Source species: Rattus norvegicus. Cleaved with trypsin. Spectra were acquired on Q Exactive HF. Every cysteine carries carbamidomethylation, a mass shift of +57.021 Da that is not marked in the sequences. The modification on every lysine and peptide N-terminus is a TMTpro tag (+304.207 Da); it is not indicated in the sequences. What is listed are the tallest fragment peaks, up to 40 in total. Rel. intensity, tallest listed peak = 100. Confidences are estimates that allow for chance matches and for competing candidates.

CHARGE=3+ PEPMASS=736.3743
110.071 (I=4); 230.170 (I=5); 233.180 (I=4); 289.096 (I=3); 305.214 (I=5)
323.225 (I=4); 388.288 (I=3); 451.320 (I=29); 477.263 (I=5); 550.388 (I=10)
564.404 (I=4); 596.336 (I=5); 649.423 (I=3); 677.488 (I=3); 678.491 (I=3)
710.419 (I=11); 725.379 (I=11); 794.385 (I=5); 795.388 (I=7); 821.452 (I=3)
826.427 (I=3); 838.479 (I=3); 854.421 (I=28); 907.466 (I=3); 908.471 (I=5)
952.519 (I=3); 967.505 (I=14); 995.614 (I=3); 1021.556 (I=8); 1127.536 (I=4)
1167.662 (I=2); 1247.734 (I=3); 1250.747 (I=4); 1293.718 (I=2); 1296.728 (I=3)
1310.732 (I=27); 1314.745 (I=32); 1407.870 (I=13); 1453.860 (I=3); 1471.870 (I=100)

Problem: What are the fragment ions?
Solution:
y1	451.320
b5	854.421
b6	967.505
b4	725.379
y3	710.419
y2	550.388
b3	596.336
intact tag	305.214
b7	1127.536
y4	838.479
a5	826.427
y5	952.519
y4-NH3	821.452

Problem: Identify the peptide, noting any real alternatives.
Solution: GSFEELCQNQCVK, probability 99%